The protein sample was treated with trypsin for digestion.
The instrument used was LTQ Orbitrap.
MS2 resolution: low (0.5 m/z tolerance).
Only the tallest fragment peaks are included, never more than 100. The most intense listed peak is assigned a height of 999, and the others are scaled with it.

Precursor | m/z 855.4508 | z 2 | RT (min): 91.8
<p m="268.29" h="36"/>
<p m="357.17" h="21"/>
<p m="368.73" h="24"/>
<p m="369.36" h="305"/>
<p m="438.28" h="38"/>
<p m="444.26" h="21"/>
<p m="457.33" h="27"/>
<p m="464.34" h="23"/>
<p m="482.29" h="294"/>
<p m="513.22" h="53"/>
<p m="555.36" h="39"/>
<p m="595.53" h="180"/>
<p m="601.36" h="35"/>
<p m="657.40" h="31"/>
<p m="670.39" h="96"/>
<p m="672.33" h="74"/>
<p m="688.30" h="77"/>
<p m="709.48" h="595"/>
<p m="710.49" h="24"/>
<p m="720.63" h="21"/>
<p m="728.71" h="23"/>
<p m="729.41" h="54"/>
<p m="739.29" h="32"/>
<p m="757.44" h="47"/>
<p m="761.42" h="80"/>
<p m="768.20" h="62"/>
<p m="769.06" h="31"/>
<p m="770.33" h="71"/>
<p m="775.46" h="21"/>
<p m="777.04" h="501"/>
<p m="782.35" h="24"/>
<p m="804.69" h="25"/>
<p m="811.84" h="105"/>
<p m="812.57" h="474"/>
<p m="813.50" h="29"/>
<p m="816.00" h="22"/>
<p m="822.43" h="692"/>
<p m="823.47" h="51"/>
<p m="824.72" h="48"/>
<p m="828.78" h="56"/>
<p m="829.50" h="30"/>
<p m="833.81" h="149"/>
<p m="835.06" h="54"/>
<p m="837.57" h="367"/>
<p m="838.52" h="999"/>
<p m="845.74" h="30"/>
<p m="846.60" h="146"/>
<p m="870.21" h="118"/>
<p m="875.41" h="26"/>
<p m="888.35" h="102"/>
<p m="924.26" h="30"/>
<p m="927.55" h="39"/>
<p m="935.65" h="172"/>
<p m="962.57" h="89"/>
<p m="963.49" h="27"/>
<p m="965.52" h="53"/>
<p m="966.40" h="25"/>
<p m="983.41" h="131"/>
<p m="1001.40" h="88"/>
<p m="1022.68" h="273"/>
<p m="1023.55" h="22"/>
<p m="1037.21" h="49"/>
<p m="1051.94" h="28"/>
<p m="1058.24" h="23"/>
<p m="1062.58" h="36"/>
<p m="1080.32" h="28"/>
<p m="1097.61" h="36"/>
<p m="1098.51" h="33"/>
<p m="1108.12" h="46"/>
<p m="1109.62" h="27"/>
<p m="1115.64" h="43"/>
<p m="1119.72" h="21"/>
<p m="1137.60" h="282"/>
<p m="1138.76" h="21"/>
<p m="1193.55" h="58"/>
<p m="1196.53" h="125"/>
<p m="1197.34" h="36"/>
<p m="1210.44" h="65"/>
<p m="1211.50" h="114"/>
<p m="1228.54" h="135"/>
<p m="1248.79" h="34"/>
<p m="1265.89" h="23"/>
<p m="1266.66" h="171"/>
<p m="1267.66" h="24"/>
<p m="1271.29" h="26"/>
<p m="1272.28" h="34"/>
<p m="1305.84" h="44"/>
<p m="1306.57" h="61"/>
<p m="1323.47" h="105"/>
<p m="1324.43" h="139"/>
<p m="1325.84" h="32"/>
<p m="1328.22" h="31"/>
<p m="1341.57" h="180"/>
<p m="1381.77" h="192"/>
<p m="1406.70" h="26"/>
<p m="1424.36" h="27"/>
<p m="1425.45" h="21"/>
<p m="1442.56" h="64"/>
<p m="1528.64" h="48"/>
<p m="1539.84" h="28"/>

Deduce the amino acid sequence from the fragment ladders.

Charge 2+ and m/z 855.4508 put the neutral mass of the precursor at 1708.887 Da.

y ladder (C-terminus first), start = water + proton (19.018):
y(n) 268.29: +249.27 = a gap, left open
y(n) 369.36: +101.07 = T
y(n) 482.29: +112.93 = L/I
y(n) 595.53: +113.24 = L/I
y(n) 709.48: +113.95 = N
y(n) 822.43: +112.95 = L/I
y(n) 935.65: +113.22 = L/I
y(n) 1022.68: +87.03 = S
y(n) 1137.60: +114.92 = D
y(n) 1266.66: +129.06 = E
y(n) 1381.77: +115.11 = D
y(n) 1539.84: +158.07 = a gap (could be A + S, or G + T, in either order)
Difference between MH+ and the last y ion: 170.05 = a gap (could be A + V, or G + L/I, in either order)

Beginning at a proton (1.007), read the b ions from the N-terminus:
b(n) 444.26: +443.25 = a gap, left open
b(n) 688.30: +244.04 = a gap (could be D + E, or F + P, or L/I + M, or M(+15.99) + P, in either order)
b(n) 775.46: +87.16 = S
b(n) 888.35: +112.89 = L/I
b(n) 1001.40: +113.05 = L/I
b(n) 1115.64: +114.24 = N
b(n) 1228.54: +112.90 = L/I
b(n) 1341.57: +113.03 = L/I
From the last b ion to the whole peptide (MH+ - H2O): 350.31 = a gap, left open

Putting the steps together: [170.05][158.07]DEDSLLNLLT[249.27]. This is not a full sequence. Read L as L or I.

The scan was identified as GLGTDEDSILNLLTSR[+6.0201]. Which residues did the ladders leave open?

The gap of 170.05 is GL, calculated 170.106.
The gap of 158.07 is GT, calculated 158.069.
The gap of 249.27 is SR[+6.0201], calculated 249.153.
The whole peptide comes to 1708.894 Da, against 1708.887 measured.

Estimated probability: 99%
Marked peaks:
  268.29 y2+
  369.36 y3+
  482.29 y4+
  595.53 y5+
  709.48 y6+
  822.43 y7+
  935.65 y8+
  1022.68 y9+
  1137.60 y10+
  1266.66 y11+
  1381.77 y12+
  1539.84 y14+
  444.26 b5+
  688.30 b7+
  775.46 b8+
  888.35 b9+
  1001.40 b10+
  1115.64 b11+
  1228.54 b12+
  1341.57 b13+
  464.34 y4-H2O+
  1119.72 y10-H2O+
  1248.79 y11-H2O+
  761.42 y14-H2O++
  555.36 b6-H2O+
  670.39 b7-H2O+
  757.44 b8-H2O+
  870.21 b9-H2O+
  983.41 b10-H2O+
  1097.61 b11-H2O+
  1211.50 b12-NH3+
  846.60 precursor-H2O++
  710.49 y6+ isotope
  823.47 y7+ isotope
  1023.55 y9+ isotope
  1138.76 y10+ isotope
  1267.66 y11+ isotope